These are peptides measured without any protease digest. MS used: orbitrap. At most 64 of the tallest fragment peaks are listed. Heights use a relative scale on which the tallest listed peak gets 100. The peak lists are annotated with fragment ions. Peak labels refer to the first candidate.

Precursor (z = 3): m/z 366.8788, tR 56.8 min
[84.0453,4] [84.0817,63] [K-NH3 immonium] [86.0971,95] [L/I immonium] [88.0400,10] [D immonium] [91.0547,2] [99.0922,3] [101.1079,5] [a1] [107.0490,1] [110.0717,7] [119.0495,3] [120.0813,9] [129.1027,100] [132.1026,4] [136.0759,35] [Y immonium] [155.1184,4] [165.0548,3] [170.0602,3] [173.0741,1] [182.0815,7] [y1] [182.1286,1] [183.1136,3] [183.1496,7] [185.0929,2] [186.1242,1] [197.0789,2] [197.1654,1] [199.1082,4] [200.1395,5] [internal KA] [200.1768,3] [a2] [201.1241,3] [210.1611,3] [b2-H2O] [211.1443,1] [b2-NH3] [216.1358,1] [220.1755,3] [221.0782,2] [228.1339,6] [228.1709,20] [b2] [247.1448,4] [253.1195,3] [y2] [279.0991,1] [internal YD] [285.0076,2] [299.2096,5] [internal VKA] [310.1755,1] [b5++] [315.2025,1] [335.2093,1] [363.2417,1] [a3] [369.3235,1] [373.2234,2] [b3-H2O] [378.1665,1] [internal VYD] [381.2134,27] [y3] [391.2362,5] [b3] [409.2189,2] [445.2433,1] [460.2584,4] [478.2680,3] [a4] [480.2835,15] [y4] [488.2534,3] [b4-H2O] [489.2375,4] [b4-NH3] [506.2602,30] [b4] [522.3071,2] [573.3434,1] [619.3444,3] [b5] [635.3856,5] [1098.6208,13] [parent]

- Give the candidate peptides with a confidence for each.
  - KVYDLVKAY, high, 99%

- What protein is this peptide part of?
  Zinc finger and BTB domain-containing protein 24 (ZBTB24, O43167), residues 117 to 125.

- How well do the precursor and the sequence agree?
  Theoretical m/z 366.8780; mass error +2.2 ppm.

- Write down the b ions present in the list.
  b2, b3, b4 and b5.